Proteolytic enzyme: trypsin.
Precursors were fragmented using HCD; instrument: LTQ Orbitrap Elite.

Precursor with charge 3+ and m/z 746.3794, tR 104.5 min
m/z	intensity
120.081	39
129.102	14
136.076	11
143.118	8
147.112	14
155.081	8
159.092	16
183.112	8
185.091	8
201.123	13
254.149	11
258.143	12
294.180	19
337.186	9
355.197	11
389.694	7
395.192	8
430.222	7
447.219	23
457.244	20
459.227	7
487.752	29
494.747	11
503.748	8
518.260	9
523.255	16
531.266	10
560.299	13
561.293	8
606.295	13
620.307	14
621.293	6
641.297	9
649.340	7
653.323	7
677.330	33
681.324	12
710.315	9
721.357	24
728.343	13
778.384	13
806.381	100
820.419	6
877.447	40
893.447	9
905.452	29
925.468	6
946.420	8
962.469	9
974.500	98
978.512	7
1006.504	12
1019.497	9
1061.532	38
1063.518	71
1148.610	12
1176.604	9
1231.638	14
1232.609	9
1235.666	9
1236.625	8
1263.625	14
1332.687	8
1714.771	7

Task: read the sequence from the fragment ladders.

For precursor m/z 746.3794 and charge 3+: neutral mass 2236.116 Da.

With water plus a proton (19.018) as the starting point, the y ladder from the C-terminus reads:
y1 147.112: +128.094 = K
y2 294.180: +147.068 = F
y3 457.244: +163.064 = Y
y4 620.307: +163.063 = Y
y5 721.357: +101.050 = T
y6 820.419: +99.062 = V
y7 877.447: +57.028 = G
y8 974.500: +97.053 = P
y9 1061.532: +87.032 = S
y11 1231.638: +170.106 = possibly A + V, or G + L/I
y12 1332.687: +101.049 = T
Subtract the last y ion from the whole peptide (MH+): 904.44 = residues not identified by this step

b series from the N-terminal end, starting value H+ (1.007):
b(n) 459.227: +458.220 = residues not identified by this step
b(n) 606.295: +147.068 = F
b(n) 677.330: +71.035 = A
b(n) 806.381: +129.051 = E
b(n) 905.452: +99.071 = V
b(n) 1006.504: +101.052 = T
b(n) 1063.518: +57.014 = G
b(n) 1176.604: +113.086 = L/I
b(n) 1263.625: +87.021 = S

Result: [gap 458.220]FAEVTGLSPGVTYYFK, incomplete where a mass is shown. Read L as L or I.

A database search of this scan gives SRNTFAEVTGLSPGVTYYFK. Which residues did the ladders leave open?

- SRNT: calculated 458.224, observed 458.220
Total: 2236.116 Da calculated, 2236.116 Da from the precursor.

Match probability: 0.99
Assigned peaks:
806.381 b(7)
974.500 y(8)
1063.518 b(10)
877.447 y(7)
120.081 F immonium
1061.532 y(9)
677.330 b(6)
905.452 b(8)
487.752 y(8)^2
721.357 y(5)
457.244 y(3)
294.180 y(2)
523.255 b(10)-H2O^2
1263.625 b(12)
1231.638 y(11)
147.112 y(1)
620.307 y(4)
129.102 y(1)-H2O
778.384 a(7)
606.295 b(5)
201.123 internal VT
681.324 internal PGVTYY
1006.504 b(9)
1148.610 a(11)
258.143 internal VTG
136.076 Y immonium
494.747 b(9)-H2O^2
355.197 internal GLSP
254.149 internal PGV
531.266 y(9)^2
1176.604 b(11)
518.260 internal PGVTY
185.091 internal SP
1332.687 y(12)
503.748 b(9)^2
183.112 internal VT-H2O
155.081 internal PG
649.340 a(6)
430.222 y(7)-H2O^2
459.227 b(4)
820.419 y(6)